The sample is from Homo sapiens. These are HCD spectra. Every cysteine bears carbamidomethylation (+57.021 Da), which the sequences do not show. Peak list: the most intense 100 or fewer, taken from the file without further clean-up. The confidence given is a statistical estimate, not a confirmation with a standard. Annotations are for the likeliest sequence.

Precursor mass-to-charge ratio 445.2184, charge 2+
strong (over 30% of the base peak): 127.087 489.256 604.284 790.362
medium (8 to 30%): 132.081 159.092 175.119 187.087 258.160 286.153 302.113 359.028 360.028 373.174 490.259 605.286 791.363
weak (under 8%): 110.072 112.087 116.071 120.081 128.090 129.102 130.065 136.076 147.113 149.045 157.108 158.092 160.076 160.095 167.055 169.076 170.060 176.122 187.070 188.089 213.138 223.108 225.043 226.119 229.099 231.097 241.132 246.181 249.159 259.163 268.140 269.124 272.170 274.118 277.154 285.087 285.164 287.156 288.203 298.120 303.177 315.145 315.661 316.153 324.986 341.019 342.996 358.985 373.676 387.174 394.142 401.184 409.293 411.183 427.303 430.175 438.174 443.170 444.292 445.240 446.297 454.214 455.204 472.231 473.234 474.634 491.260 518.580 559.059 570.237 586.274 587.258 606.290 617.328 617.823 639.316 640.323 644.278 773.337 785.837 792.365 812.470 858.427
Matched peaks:
175.119 → y1 +R
303.177 → y2 +Q
489.256 → y3 +W
604.284 → y4 +D
790.362 → y5 +W
286.153 → b2 +VW
401.184 → b3 +D
587.258 → b4 +W
157.108 → y1-18
158.092 → y1-17
285.164 → y2-18
472.231 → y3-17
586.274 → y4-18
773.337 → y5-17
387.174 → y5-17^2+
258.160 → a2
274.118 → WD-28 internal
302.113 → WD internal
315.145 → WQ internal
430.175 → DWQ internal
112.087 → imm R-17
159.092 → imm W
160.095 → imm W iso1
176.122 → y1 iso1
259.163 → a2 iso1
287.156 → b2 iso1
473.234 → y3-17 iso1
490.259 → y3 iso1
491.260 → y3 iso2
605.286 → y4 iso1
606.290 → y4 iso2
791.363 → y5 iso1
792.365 → y5 iso2
Matches:
#1 VWDWQR | 0.99
Modifications: none
Molecular formula: C42H56N12O10
Precursor mass error: -2.2 ppm
From protein: Methanethiol oxidase (SELENBP1, Q13228)
Protein positions: 230-235
Measured neutral mass: 888.422 Da
Order taken from the database: none